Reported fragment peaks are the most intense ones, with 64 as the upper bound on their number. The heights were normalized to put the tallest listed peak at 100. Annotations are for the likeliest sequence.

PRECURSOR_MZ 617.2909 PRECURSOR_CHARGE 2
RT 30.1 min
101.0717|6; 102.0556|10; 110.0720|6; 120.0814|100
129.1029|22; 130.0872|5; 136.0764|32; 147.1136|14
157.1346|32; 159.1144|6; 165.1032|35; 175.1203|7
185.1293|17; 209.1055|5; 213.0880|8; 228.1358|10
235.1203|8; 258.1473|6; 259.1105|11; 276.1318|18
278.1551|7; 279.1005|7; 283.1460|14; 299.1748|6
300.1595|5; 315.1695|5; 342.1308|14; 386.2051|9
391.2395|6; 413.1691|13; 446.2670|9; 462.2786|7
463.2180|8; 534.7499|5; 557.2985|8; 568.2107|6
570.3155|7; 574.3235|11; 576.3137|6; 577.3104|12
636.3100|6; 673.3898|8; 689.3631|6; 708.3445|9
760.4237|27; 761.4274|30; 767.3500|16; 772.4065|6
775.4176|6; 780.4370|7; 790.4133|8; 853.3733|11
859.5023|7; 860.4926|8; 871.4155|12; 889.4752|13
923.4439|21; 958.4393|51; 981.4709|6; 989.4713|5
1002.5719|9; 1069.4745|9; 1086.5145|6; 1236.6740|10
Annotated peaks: 147.11: y1; 278.16: y2; 391.24: y3; 462.28: y4; 577.31: y5; 708.34: y6; 871.42: y7; 958.44: y8; 1086.51: y9; 276.13: b2; 129.10: y1-H2O; 130.09: y1-NH3; 1069.47: y9-NH3; 534.75: y9-H2O++; 259.11: b2-NH3; 300.16: int DAL; 101.07: Imm-Q; 120.08: Imm-F; 136.08: Imm-Y
Call: FQSYMDALMK
Probability: 0.99
Modified residues: none; Chemical formula: C55H84N12O16S2; Monoisotopic mass: 1232.5570 Da; Precursor error: +8.3 ppm; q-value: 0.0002; Observed mass: 1232.567 Da; Residues the ladder does not order: none
Likely co-fragmented peptide: ALYDLPDEAVSVQAVEK, 3+, precursor 616.32. Ions: 185.13: b2; 446.27: y4; 463.22: b4; 574.32: y5; 673.39: y6; 760.42: y7

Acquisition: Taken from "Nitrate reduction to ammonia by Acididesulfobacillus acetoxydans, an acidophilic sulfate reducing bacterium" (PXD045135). Organism: Acididesulfobacillus acetoxydans. Conditions of this sample: strain: DSM 29876; material: cells; medium: anoxic basal medium with glycerol and yeast extract; time: mid-exponential phase; treatment: nitrate as electron acceptor (20 mM nitrate). The proteins were cleaved with trypsin. MS instrument: Orbitrap Exploris 480 | fragmentation: HCD.